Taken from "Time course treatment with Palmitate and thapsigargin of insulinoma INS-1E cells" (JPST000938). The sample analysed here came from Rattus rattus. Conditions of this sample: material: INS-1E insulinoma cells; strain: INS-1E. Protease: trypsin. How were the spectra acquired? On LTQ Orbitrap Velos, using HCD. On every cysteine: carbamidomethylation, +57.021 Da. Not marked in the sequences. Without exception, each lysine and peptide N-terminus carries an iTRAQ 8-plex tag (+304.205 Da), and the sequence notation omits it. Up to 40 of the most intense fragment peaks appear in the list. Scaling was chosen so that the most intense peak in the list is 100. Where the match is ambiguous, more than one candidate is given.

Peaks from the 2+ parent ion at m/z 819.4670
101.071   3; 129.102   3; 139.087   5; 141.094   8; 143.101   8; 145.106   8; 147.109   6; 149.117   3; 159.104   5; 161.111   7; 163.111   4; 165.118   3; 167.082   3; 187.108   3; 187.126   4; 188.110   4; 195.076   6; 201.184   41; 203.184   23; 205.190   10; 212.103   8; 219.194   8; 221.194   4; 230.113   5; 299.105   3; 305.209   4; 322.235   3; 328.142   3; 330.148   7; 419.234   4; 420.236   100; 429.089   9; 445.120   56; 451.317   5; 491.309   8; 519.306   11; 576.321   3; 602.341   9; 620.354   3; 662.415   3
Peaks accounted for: 451.317 (y1); 662.415 (y3); 420.236 (b1); 519.306 (b2); 620.354 (b3); 602.341 (b3-H2O); 491.309 (a2); 101.071 (imm. Q); 305.209 (whole tag)
Best candidate: DVTQLDPNK
Chance of being right: 0.99
Mods: only the fixed ones
Monoisotopic mass: 1636.9246 Da
Backbone bonds with an ion: 5 of 8
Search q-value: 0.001